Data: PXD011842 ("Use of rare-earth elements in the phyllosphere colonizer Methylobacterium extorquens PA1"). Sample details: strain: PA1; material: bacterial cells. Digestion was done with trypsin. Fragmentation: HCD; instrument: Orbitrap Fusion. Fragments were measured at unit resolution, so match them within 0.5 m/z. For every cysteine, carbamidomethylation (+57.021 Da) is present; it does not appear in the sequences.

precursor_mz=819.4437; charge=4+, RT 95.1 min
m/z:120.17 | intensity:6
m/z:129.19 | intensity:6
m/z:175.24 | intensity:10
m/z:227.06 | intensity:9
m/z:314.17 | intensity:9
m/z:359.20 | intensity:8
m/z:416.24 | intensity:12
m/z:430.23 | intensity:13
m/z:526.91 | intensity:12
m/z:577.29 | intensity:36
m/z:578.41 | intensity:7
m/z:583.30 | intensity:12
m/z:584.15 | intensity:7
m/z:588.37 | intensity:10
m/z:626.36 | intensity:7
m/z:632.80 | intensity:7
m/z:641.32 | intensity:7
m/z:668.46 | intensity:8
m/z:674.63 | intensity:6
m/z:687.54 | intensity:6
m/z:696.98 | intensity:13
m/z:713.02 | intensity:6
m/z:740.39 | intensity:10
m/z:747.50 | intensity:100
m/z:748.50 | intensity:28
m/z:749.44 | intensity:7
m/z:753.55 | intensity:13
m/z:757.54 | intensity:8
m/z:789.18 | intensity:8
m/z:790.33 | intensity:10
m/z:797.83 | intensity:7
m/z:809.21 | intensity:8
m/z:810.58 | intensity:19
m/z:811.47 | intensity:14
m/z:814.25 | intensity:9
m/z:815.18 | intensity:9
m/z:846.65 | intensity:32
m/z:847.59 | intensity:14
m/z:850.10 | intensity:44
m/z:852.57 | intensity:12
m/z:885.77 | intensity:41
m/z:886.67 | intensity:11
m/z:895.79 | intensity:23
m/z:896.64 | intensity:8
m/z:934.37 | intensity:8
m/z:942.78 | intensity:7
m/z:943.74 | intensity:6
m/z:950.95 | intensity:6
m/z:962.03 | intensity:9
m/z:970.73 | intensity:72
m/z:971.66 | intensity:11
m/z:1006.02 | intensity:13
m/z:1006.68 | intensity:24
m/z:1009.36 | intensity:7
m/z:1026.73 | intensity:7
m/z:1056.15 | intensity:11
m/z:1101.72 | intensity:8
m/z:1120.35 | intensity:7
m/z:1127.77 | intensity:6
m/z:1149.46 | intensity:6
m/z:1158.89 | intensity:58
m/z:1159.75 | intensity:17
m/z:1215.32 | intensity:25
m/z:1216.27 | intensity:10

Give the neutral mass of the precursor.
3273.746 Da [(m/z − 1.00728) × 4].

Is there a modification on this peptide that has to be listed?
No reportable modification.

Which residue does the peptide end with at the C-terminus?
That is arginine (R).

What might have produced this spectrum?
AKTDPEPLPSEVAGLAGRPEADNLVGIFAALR, probability 99%

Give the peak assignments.
175.24 = y1 | 359.20 = y3 | 430.23 = y4 | 577.29 = y5 | 747.50 = y7 | 846.65 = y8 | 850.10 = y16^2 | 885.77 = y17^2 | 970.73 = y19^2 | 1006.02 = y20^2 | 1120.35 = y22^2 | 416.24 = b4 | 852.57 = b8 | 583.30 = b11^2 | 632.80 = b12^2 | 668.46 = b13^2 | 696.98 = b14^2 | 753.55 = b15^2 | 789.18 = b16^2 | 895.79 = b18^2 | 1101.72 = b22^2 | 1158.89 = b23^2 | 1215.32 = b24^2 | 810.58 = b24^3 | 815.18 = prec-H2O^4 | 120.17 = imm. F | 578.41 = y5 M+1 | 748.50 = y7 M+1 | 847.59 = y8 M+1

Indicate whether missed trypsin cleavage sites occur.
Count: 1. Location: after K2.